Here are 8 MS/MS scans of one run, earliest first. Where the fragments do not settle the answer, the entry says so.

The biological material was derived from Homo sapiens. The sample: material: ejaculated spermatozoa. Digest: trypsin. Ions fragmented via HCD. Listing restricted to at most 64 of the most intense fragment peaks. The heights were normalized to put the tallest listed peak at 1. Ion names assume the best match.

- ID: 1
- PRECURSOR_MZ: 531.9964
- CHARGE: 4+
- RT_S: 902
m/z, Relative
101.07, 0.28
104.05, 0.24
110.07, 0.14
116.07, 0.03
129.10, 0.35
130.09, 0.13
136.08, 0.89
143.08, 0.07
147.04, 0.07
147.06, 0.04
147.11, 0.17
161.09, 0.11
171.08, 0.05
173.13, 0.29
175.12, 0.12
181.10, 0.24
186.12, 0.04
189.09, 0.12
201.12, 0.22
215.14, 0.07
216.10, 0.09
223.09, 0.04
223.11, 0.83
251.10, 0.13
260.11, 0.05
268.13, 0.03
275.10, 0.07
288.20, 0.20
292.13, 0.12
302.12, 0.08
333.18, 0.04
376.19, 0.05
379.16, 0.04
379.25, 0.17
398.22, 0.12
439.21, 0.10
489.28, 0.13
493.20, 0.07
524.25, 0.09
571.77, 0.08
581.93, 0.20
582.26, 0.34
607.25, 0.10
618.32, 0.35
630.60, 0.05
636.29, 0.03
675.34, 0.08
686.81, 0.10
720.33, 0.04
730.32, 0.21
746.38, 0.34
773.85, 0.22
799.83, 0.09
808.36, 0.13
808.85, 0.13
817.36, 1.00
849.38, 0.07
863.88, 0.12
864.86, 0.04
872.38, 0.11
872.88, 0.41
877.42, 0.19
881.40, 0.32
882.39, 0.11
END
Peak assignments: y14++ at 817.36, imm. Y at 136.08, int SY-CO at 223.11, y15-NH3++ at 872.88, y1-H2O at 129.10, y15++ at 881.40, a2 at 173.13, imm. Q at 101.07, b2 at 201.12, y13++ at 773.85, y12++ at 730.32, y1 at 147.11, imm. H at 110.07, int SY at 251.10, b14-NH3++ at 808.36, y1-NH3 at 130.09, y14-NH3++ at 808.85, int ST at 189.09, int YQ at 292.13, y15-H2O++ at 872.38, int ST-CO at 161.09, y5 at 607.25, y11++ at 686.81, int QS at 216.10, y9++ at 571.77, y4 at 493.20, int ST-H2O at 171.08, int SYQ at 379.16, y6 at 720.33, y3 at 333.18, y10++ at 636.29
Best hit: ISYQSSSTEERHLNC[Carbamidomethyl]GEK
Confidence: very high, 99%
Other candidates: none

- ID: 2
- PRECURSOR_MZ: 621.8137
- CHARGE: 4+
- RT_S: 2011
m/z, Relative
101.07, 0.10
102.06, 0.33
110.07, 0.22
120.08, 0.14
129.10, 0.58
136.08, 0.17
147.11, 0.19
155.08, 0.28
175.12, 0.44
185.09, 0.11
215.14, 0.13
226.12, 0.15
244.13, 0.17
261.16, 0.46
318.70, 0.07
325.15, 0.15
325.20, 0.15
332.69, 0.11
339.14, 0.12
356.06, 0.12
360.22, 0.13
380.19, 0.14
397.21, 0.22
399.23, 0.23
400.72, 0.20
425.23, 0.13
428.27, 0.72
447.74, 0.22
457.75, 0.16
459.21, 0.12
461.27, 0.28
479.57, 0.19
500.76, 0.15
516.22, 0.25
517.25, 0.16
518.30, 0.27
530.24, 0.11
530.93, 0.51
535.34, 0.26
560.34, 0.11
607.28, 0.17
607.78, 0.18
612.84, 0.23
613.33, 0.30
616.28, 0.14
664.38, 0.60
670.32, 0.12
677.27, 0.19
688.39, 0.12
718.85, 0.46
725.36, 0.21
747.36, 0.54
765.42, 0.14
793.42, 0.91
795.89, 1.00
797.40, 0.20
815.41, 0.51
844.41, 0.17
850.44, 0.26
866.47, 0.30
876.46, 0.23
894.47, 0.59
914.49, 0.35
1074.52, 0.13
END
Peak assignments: y15++ at 795.89, b7 at 793.42, b6 at 664.38, b8 at 894.47, y1-H2O at 129.10, y14++ at 747.36, y15+++ at 530.93, y2 at 261.16, y13++ at 718.85, y8 at 914.49, imm. E at 102.06, a8 at 866.47, int PG at 155.08, y4 at 461.27, b5 at 535.34, b8-H2O at 876.46, b8++ at 447.74, imm. H at 110.07, b7++ at 397.21, y1 at 147.11, y13+++ at 479.57, y2-NH3 at 244.13, int PGPGAH at 517.25, y8++ at 457.75, int PGA at 226.12, b3 at 325.20, int PGPGA at 380.19, a7 at 765.42, y3 at 360.22, y9 at 1074.52, y6 at 688.39, y12++ at 670.32, y5 at 560.34, b6++ at 332.69, imm. Q at 101.07
Best hit: APRPLEETPGPGAHC[Carbamidomethyl]PEQVTVNK
Confidence: very high, 99%
Other candidates: none

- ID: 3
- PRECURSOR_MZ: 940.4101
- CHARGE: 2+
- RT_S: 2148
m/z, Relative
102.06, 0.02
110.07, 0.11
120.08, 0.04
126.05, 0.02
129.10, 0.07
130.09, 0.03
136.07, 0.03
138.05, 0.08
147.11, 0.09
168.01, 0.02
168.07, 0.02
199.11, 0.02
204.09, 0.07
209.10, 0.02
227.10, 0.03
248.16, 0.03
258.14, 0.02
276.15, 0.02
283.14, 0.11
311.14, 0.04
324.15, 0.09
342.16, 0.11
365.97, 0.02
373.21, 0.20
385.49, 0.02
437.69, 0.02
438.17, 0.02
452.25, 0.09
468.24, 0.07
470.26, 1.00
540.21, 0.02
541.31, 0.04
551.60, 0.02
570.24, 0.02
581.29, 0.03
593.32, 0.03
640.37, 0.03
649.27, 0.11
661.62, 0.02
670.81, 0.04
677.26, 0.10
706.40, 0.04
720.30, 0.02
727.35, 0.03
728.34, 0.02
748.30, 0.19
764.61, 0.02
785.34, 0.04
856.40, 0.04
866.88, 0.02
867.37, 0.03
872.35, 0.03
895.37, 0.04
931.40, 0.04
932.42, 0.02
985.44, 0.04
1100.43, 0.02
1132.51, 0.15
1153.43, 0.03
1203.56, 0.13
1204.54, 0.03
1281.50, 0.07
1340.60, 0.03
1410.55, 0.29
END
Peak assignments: y4 at 470.26, b11 at 1410.55, y3 at 373.21, b6 at 748.30, y9 at 1132.51, y10 at 1203.56, a2 at 283.14, imm. H at 110.07, a5 at 649.27, b5 at 677.26, y1 at 147.11, y4-H2O at 452.25, int EPP at 324.15, y1-H2O at 129.10, b10 at 1281.50, y7 at 856.40, y8 at 985.44, b7 at 895.37, y11++ at 670.81, y13++ at 785.34, imm. F at 120.08, parent-H2O++ at 931.40, b2 at 311.14, y11 at 1340.60, imm. Y at 136.07, int EP at 227.10, y5-H2O at 581.29, y1-NH3 at 130.09, b14++ at 867.37, y6 at 727.35, int HA at 209.10, y2-H2O at 258.14, b4 at 540.21, y14++ at 866.88, y2 at 276.15, int EP-CO at 199.11, imm. E at 102.06
Best hit: FYNN[Deamidated]HAFEEQEPPEK
Confidence: low, 50%
Other candidates: FYN[Deamidated]NHAFEEQEPPEK (low, 50%)

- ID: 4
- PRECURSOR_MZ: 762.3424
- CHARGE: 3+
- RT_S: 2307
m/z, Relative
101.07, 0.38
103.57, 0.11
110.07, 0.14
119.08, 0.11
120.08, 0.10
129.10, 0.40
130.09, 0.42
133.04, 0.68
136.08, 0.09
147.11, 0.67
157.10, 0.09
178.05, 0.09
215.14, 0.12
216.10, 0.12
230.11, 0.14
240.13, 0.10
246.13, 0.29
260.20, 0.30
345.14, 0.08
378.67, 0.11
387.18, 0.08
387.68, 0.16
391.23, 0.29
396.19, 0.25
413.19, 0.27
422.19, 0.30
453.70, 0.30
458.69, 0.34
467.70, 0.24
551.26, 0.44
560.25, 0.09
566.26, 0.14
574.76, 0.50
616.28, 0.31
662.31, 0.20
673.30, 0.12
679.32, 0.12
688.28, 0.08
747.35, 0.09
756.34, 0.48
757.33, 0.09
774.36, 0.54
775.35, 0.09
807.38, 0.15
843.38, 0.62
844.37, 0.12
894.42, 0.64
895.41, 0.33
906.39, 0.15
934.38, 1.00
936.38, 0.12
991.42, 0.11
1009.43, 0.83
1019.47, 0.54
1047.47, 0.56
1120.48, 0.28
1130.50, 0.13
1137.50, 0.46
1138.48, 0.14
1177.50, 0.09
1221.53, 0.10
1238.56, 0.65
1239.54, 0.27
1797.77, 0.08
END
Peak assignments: b8 at 934.38, y8 at 1009.43, a1 at 133.04, y1 at 147.11, y10 at 1238.56, y7 at 894.42, b9 at 1047.47, b7 at 774.36, a9 at 1019.47, b10++ at 574.76, y12++ at 756.34, y9 at 1137.50, y4 at 551.26, y1-NH3 at 130.09, y1-H2O at 129.10, imm. Q at 101.07, b8-H2O++ at 458.69, b5 at 616.28, y2 at 260.20, y3 at 391.23, a2 at 246.13, y9-NH3 at 1120.48, b3-NH3 at 413.19, b8++ at 467.70, y5-NH3 at 662.31, b7++ at 387.68, y6 at 807.38, a8 at 906.39, int TQ at 230.11, b10-H2O at 1130.50, y5 at 679.32, b6 at 673.30, int SQ at 216.10, int IT at 215.14, b7-H2O++ at 378.67, y8-H2O at 991.42, y10-NH3 at 1221.53, b7-NH3 at 757.33, y9-H2O++ at 560.25, int TQN[Deamidated] at 345.14
Best hit: C[Carbamidomethyl]LRGEGTC[Carbamidomethyl]ITQN[Deamidated]SQQC[Carbamidomethyl]MLK
Confidence: very high, 98%
Other candidates: none

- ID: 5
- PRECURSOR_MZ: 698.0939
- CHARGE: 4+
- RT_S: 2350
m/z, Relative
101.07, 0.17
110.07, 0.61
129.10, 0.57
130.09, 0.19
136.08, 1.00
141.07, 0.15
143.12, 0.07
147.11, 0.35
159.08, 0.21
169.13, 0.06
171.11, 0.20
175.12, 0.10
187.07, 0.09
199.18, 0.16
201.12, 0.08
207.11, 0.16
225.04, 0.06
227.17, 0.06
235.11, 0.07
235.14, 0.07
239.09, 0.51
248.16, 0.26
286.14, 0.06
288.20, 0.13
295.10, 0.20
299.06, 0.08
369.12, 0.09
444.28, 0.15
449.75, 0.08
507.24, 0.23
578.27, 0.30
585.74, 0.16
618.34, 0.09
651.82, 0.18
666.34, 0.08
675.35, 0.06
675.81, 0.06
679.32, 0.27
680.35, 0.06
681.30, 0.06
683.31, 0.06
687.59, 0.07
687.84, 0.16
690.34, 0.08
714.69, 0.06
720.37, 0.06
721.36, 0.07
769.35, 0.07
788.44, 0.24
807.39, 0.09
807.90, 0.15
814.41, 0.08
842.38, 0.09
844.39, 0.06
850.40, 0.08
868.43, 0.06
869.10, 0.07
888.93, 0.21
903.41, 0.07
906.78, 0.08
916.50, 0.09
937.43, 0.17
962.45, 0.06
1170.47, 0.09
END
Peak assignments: imm. Y at 136.08, imm. H at 110.07, y1-H2O at 129.10, y1 at 147.11, y2 at 248.16, y8 at 788.44, y16++ at 888.93, y1-NH3 at 130.09, b15++ at 937.43, imm. Q at 101.07, y4 at 444.28, y6 at 618.34, y15++ at 807.39, y9 at 916.50, y9-H2O++ at 449.75
Best hit: [Acetyl]-ADYEKHKVYAC[Carbamidomethyl]EVTHQGLSSPVTK
Confidence: high, 90%
Other candidates: none

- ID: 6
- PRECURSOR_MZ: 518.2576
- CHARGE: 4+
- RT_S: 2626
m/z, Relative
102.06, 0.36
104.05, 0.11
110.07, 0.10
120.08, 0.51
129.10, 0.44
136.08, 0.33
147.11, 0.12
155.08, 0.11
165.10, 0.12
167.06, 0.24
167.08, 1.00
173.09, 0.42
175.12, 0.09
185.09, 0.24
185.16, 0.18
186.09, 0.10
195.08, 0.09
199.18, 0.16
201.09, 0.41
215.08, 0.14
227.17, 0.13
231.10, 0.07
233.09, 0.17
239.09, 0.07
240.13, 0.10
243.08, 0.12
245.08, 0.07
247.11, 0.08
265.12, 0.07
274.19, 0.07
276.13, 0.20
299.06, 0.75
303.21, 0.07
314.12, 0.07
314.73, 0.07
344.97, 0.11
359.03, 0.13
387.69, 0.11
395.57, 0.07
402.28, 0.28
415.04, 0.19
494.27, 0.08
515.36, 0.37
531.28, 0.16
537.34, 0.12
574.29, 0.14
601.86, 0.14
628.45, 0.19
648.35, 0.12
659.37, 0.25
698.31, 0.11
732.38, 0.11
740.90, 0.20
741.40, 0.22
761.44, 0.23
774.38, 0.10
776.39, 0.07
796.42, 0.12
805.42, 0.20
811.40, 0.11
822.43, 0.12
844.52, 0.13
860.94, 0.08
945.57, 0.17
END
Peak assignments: y1-H2O at 129.10, y4 at 515.36, a1 at 102.06, imm. Y at 136.08, y3 at 402.28, y11++ at 659.37, y12++ M+1 at 741.40, y13++ at 805.42, y12++ at 740.90, y5 at 628.45, y8 at 945.57, a2 at 233.09, y10++ at 601.86, y7 at 844.52, y9++ at 537.34, y1 at 147.11, y13-H2O++ at 796.42, b2-H2O at 243.08, imm. M at 104.05, y12+++ at 494.27, y14-H2O++ at 860.94, y2 at 303.21, y5++ at 314.73, b3-H2O at 314.12
Best hit: EMAEEYDEKTSELLVRK
Confidence: very high, 99%
Other candidates: none

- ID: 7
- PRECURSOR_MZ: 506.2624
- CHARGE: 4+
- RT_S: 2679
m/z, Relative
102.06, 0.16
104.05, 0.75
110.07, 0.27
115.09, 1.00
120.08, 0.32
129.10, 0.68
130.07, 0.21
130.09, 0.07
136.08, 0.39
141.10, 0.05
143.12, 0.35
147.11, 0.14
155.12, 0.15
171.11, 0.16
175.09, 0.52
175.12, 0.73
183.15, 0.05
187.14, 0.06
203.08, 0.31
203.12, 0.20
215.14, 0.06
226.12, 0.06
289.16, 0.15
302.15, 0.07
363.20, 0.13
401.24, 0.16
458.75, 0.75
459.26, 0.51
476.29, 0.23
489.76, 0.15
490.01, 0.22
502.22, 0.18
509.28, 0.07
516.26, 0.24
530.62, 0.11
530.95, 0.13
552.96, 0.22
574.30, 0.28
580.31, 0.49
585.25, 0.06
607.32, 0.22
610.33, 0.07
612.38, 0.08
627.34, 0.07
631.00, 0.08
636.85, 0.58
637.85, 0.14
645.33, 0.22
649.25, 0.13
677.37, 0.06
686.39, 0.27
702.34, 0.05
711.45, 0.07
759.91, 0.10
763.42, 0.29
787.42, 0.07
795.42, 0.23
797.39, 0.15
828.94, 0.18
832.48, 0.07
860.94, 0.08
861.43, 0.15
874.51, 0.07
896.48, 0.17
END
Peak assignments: y7++ at 458.75, imm. M at 104.05, y1 at 175.12, y10++ at 636.85, a2 at 175.09, y9++ at 580.31, int AV-CO at 143.12, b2 at 203.08, y13-CH4SO++ at 763.42, y14+++ at 574.30, y11++ at 686.39, y8++ at 516.26, y13++ at 795.42, y15+++ at 607.32, y6++ at 401.24, int AV at 171.11, y14++ M+1 at 861.43, y13+++ at 530.62, y12++ at 759.91, y16+++ at 631.00, y14++ at 860.94, b3 at 302.15
Best hit: MAVMAM[Oxidation]VIKDDRLNKDR
Confidence: high, 90%
Other candidates: MAVM[Oxidation]AMVIKDDRLNKDR (very low, 5%)

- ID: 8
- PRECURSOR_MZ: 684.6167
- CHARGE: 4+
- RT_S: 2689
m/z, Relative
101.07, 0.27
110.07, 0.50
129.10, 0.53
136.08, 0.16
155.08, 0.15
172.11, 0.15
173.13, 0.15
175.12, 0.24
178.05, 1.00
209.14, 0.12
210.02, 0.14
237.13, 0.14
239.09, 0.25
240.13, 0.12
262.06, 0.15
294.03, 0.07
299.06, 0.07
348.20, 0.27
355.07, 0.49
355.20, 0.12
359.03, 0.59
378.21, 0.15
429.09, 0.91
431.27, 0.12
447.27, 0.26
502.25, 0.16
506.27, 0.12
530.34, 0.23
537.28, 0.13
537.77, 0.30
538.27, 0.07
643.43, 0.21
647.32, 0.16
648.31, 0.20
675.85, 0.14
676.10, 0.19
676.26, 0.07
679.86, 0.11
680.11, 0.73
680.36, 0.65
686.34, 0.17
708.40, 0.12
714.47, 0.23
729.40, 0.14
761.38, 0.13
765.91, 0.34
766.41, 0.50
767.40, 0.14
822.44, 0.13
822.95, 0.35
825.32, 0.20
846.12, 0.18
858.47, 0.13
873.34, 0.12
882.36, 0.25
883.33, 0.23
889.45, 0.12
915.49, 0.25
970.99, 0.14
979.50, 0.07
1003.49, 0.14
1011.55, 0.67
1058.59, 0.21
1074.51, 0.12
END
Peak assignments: parent-H2O++++ at 680.11, parent-NH3++++ at 680.36, imm. H at 110.07, y13++ at 766.41, y14++ at 822.95, b10-NH3++ at 537.77, a1 at 101.07, y16++ at 915.49, y1 at 175.12, y6 at 714.47, y4 at 530.34, y5 at 643.43, y9 at 1058.59, b6-NH3 at 648.31, y22+++ at 846.12, b9-NH3++ at 502.25, b6-H2O at 647.32, a2 at 172.11, y17-NH3++ at 970.99, b9-NH3 at 1003.49, b7-NH3 at 761.38, y15++ at 858.47, b10-H2O++ at 537.28, y3 at 431.27, b8-NH3 at 889.45
Best hit: QASIQHIQNAIDTEKSQQ[Deamidated]ALVQKR
Confidence: low, 45%
Other candidates: QASIQHIQNAIDTEKSQ[Deamidated]QALVQKR (low, 45%)